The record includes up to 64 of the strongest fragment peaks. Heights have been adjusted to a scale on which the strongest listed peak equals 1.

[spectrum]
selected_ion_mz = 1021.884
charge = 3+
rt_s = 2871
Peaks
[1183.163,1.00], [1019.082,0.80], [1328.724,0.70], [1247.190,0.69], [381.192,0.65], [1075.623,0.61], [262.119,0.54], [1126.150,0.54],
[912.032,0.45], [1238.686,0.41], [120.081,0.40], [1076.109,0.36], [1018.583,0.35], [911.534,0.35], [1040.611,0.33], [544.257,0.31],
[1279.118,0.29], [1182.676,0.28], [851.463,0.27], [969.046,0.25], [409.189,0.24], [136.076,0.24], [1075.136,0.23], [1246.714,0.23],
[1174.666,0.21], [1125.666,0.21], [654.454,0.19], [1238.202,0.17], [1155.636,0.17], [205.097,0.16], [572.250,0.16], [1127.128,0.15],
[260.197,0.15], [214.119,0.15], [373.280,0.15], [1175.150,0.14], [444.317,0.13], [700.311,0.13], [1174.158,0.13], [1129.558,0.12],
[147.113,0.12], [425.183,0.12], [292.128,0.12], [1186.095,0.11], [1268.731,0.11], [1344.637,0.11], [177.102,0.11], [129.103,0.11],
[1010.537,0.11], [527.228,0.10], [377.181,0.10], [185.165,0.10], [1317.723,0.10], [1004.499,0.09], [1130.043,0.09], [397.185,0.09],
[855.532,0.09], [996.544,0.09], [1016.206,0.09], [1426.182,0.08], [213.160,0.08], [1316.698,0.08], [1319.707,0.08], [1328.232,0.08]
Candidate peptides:
1. FGGFYQNTIVDGNRLLLDGQSNPLALLK: confident, 99%
Mods: none | Explained intensity: 55% | Precursor neutral mass: 3062.630 Da
What each peak is: 120.081 F immonium, 129.103 y1-H2O+, 136.076 Y immonium, 147.113 y1+, 177.102 a2+, 205.097 b2+, 260.197 y2+, 262.119 b3+, 373.280 y3+, 381.192 a4+, 409.189 b4+, 425.183 internal-GGFY, 444.317 y4+, 544.257 a5+, 572.250 b5+, 654.454 y6+, 700.311 b6+, 855.532 y8+, 911.534 y17++, 912.032 y17++ iso1, 969.046 y18++, 1016.206 precursor-NH3+++, 1018.583 y19++, 1019.082 y19++ iso1, 1040.611 y10+, 1075.136 y20++, 1125.666 y21++, 1155.636 y11+, 1174.158 y22-NH3++, 1174.666 y22-NH3++ iso1, 1182.676 y22++, 1238.202 y23-NH3++, 1246.714 y23++, 1268.731 y12+, 1319.707 y24-NH3++, 1328.232 y24++

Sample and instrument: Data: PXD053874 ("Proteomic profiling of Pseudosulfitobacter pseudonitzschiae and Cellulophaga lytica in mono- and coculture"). Organisms in this study: Cellulophaga lytica and Pseudosulfitobacter pseudonitzschiae. Experimental condition: material: cells from agar colonies; medium: RMAR agar (1.2% agar). The enzyme used for digestion was trypsin. Acquired on Orbitrap Exploris 480 with HCD.